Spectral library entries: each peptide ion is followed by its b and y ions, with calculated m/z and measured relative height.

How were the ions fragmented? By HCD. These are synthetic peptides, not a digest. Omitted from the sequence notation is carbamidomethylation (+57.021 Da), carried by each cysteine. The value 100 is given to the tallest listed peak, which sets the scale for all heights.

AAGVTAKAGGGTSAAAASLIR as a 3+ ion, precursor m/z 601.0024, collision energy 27
143.081 / 27% b2
175.119 / 7% y1
200.103 / 21% b3
299.171 / 28% b4
351.219 / 7% y7^2+
401.287 / 8% y3
471.256 / 8% b6
488.319 / 42% y4
515.270 / 38% b13^2+
550.788 / 22% b14^2+
559.356 / 73% y5
586.307 / 26% b15^2+
621.826 / 11% b16^2+
630.393 / 100% y6
701.430 / 84% y7
751.918 / 91% y17^2+
757.402 / 10% b19^2+
772.468 / 27% y8
829.963 / 46% y19^2+
859.500 / 15% y9
942.500 / 10% b12
1029.532 / 7% b13

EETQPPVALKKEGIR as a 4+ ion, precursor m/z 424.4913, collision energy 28
175.119 / 3% y1
259.092 / 3% b2
281.852 / 1% y7^3+
288.203 / 1% y2
301.685 / 3% y5^2+
305.531 / 1% y8^3+
338.554 / 1% y9^3+
345.224 / 3% y3
360.140 / 1% b3
365.732 / 5% y6^2+
370.905 / 10% y10^3+
403.256 / 100% y11^3+
422.274 / 6% y7^2+
445.942 / 1% y12^3+
457.793 / 30% y8^2+
474.267 / 6% y4
488.199 / 4% b4
507.327 / 14% y9^2+
522.638 / 1% y14^3+
555.853 / 35% y10^2+
585.251 / 1% b5
602.362 / 6% y5
604.380 / 20% y11^2+
682.304 / 1% b6
730.457 / 2% y6
843.541 / 1% y7
914.578 / 1% y8
1013.647 / 1% y9
1110.699 / 1% y10

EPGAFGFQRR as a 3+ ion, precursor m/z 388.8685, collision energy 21
175.119 / 1% y1
230.143 / 1% y3^2+
303.677 / 1% y4^2+
332.188 / 28% y5^2+
405.722 / 60% y6^2+
441.241 / 5% y7^2+
469.751 / 100% y8^2+
518.278 / 2% y9^2+

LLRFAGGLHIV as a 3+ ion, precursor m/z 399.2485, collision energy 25
118.086 / 3% y1
192.142 / 1% b3^2+
227.175 / 3% b2
231.170 / 10% y2
241.160 / 1% y4^2+
265.676 / 2% b4^2+
269.671 / 4% y5^2+
298.182 / 4% y6^2+
301.195 / 3% b5^2+
329.705 / 1% b6^2+
333.700 / 1% y7^2+
358.216 / 1% b7^2+
368.229 / 9% y3
383.277 / 7% b3
414.758 / 1% b8^2+
481.313 / 3% y4
483.288 / 48% b9^2+
485.285 / 41% y9^2+
530.345 / 6% b4
538.335 / 6% y5
539.830 / 1% b10^2+
541.827 / 100% y10^2+
595.356 / 20% y6
601.382 / 5% b5
658.404 / 2% b6
666.393 / 2% y7
715.425 / 12% b7
813.462 / 1% y8
828.509 / 12% b8
965.568 / 1% b9

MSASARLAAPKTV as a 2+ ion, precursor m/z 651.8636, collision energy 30
118.086 / 1% y1
219.080 / 6% b2
219.134 / 18% y2
290.117 / 1% b3
347.229 / 3% y3
377.149 / 1% b4
430.226 / 4% b9^2+
444.282 / 27% y4
478.753 / 5% b10^2+
515.319 / 6% y5
542.800 / 9% b11^2+
586.343 / 4% y12^2+
586.356 / 4% y6
593.324 / 59% b12^2+
604.287 / 3% b6
717.371 / 2% b7
788.408 / 19% b8
855.541 / 2% y8
859.445 / 100% b9
926.578 / 2% y9
956.498 / 2% b10
1013.610 / 3% y10
1084.593 / 24% b11
1171.679 / 3% y12

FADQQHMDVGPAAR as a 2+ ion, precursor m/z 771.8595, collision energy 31
175.119 / 19% y1
219.113 / 22% b2
246.156 / 8% y2
334.140 / 15% b3
414.246 / 18% y4
462.198 / 14% b4
471.267 / 60% y5
477.235 / 28% y9^2+
541.264 / 4% y10^2+
565.240 / 2% b10^2+
570.336 / 80% y6
590.257 / 14% b5
605.293 / 9% y11^2+
662.807 / 35% y12^2+
685.363 / 58% y7
698.325 / 20% y13^2+
727.316 / 19% b6
816.403 / 85% y8
858.356 / 11% b7
953.462 / 100% y9
973.383 / 26% b8
1072.452 / 12% b9
1081.521 / 28% y10
1129.473 / 5% b10
1209.579 / 6% y11
1297.563 / 3% b12
1324.606 / 7% y12

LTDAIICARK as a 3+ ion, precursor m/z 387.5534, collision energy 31
147.113 / 10% y1
215.139 / 9% b2
303.214 / 3% y2
324.187 / 11% y5^2+
374.251 / 9% y3
380.729 / 16% y6^2+
401.203 / 12% b4
416.247 / 18% y7^2+
473.761 / 20% y8^2+
524.284 / 19% y9^2+
534.282 / 59% y4
647.366 / 100% y5
760.450 / 25% y6
831.487 / 15% y7
946.514 / 4% y8

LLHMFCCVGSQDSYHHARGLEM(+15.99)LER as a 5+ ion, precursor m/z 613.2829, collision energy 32
175.119 / 18% y1
227.175 / 3% b2
304.162 / 2% y2
364.234 / 24% b3
401.691 / 12% b6^2+
455.567 / 6% y11^3+
481.706 / 8% b7^2+
495.275 / 15% b4
510.269 / 4% y8^2+
538.932 / 9% y13^3+
545.787 / 11% y9^2+
564.281 / 4% y4
577.274 / 11% y14^3+
619.960 / 9% y15^3+
642.343 / 22% b5
648.971 / 20% y16^3+
667.978 / 100% y17^3+
682.846 / 25% y11^2+
701.001 / 12% y18^3+
754.344 / 4% y19^3+
764.378 / 9% y12^2+
802.374 / 19% b6
806.408 / 7% y6
807.894 / 17% y13^2+
865.407 / 22% y14^2+
929.437 / 5% y15^2+
962.405 / 15% b7
1001.463 / 9% y17^2+

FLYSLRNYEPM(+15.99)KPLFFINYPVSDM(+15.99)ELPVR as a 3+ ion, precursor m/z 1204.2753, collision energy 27
175.119 / 7% y1
261.160 / 11% b2
371.240 / 20% y3
424.223 / 3% b3
484.324 / 10% y4
579.795 / 10% y10^2+
661.326 / 4% y11^2+
760.402 / 11% y6
779.890 / 3% b12^2+
780.440 / 7% b6
828.416 / 4% b13^2+
875.429 / 4% y7
884.958 / 5% b14^2+
894.483 / 4% b7
958.492 / 5% b15^2+
962.461 / 8% y8
1027.027 / 8% y17^2+
1032.027 / 4% b16^2+
1057.547 / 14% b8
1061.530 / 5% y9
1088.569 / 7% b17^2+
1091.074 / 3% y18^2+
1145.590 / 10% b18^2+
1158.582 / 82% y10
1186.589 / 100% b9
1213.118 / 13% y20^2+
1227.122 / 11% b19^2+
1321.646 / 20% y11
1430.677 / 9% b11
1435.689 / 23% y12
1548.773 / 10% y13
1550.785 / 4% y25^2+
1558.772 / 7% b12
1695.841 / 5% y14
1842.909 / 3% y15

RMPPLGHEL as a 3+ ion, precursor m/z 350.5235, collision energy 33
132.102 / 23% y1
144.578 / 3% b2^2+
288.149 / 100% b2
385.202 / 8% b3
398.203 / 6% y3
455.225 / 7% y4
568.309 / 5% y5

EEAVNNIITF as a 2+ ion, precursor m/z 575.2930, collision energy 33
166.086 / 100% y1
267.134 / 83% y2
330.130 / 10% b3
657.284 / 33% b6
770.368 / 16% b7

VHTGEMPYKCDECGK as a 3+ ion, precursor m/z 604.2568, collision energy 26
147.113 / 2% y1
204.134 / 2% y2
237.135 / 39% b2
338.182 / 5% b3
364.165 / 4% y3
376.673 / 1% b7^2+
384.636 / 2% y6^2+
448.684 / 3% y7^2+
493.208 / 4% y4
524.246 / 3% b5
530.215 / 1% y8^2+
578.742 / 8% y9^2+
602.268 / 1% b10^2+
608.234 / 2% y5
644.262 / 12% y10^2+
655.287 / 6% b6
659.781 / 2% b11^2+
708.783 / 1% y11^2+
724.303 / 2% b12^2+
737.294 / 17% y12^2+
752.340 / 1% b7
768.265 / 10% y6
787.818 / 100% y13^2+
804.318 / 1% b13^2+
832.829 / 1% b14^2+
856.347 / 2% y14^2+
896.360 / 4% y7
915.403 / 3% b8
1043.498 / 1% b9
1059.423 / 1% y8
1156.476 / 5% y9
1287.517 / 1% y10
1473.581 / 1% y12